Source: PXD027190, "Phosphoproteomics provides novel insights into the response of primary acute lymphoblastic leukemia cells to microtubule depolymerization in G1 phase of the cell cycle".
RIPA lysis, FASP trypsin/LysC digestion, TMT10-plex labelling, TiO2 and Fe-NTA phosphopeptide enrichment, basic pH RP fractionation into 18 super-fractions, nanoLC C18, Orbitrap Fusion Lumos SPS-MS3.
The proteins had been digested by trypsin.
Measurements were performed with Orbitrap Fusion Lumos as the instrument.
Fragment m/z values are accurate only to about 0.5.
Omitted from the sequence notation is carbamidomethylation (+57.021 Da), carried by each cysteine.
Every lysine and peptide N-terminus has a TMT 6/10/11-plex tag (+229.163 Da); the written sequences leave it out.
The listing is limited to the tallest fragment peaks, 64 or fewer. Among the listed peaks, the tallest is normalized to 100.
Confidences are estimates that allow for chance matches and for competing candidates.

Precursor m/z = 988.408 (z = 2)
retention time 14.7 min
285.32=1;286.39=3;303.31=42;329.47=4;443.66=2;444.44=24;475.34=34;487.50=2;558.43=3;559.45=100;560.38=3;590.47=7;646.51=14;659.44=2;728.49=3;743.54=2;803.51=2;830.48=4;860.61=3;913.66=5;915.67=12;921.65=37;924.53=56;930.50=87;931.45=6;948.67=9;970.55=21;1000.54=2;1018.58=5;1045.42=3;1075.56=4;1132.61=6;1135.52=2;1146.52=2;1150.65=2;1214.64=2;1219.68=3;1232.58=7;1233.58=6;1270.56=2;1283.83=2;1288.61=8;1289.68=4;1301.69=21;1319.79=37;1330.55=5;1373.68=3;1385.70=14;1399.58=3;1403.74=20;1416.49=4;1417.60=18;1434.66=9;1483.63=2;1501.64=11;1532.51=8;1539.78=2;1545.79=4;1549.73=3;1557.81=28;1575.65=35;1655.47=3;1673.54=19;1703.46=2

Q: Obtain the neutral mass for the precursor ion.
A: The m/z less the proton mass (1.00728), all multiplied by 2, is 1974.801 Da.

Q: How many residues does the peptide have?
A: Length: 17 residues.

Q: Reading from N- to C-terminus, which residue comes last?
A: Arginine [R].

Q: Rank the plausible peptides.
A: VDDSPSTSGGSS[Phospho]DGDQR
Confidence in the match: 90%
Lower-ranked matches: VDDSPSTSGGS[Phospho]SDGDQR (5%)
The site of the modification is ambiguous.

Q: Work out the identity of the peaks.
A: y2-H2O+ 285.32, y2-NH3+ 286.39, y2+ 303.31, b1+ 329.47, b2+ 444.44, y4+ 475.34, b3+ 559.45, b3+ iso1 560.38, y5+ 590.47, b4+ 646.51, y6-H3PO4+ 659.44, b5+ 743.54, y8-H3PO4+ 803.51, b6+ 830.48, y9-H3PO4+ 860.61, b7-H2O+ 913.66, b8-H2O+ 1000.54, b8+ 1018.58, y10+ 1045.42, b9+ 1075.56, b10+ 1132.61, y12-H3PO4+ 1135.52, b11+ 1219.68, y13-H3PO4+ 1232.58, b12-H3PO4+ 1288.61, b12-H3PO4+ iso1 1289.68, y14-H3PO4+ 1319.79, y13+ 1330.55, y14-H2O+ 1399.58, b13-H3PO4+ 1403.74, y14+ 1417.60, y15-H3PO4+ 1434.66, b13-H2O+ 1483.63, b13+ 1501.64, y15+ 1532.51, y16-H3PO4+ 1549.73, b15-H3PO4+ 1575.65, b15+ 1673.54

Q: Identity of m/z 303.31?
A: Peak at m/z 303.31, assigned y2+: the last 2 residues (QR), charge 1+.

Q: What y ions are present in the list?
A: y2, y4, y5, y10, y13, y14 and y15.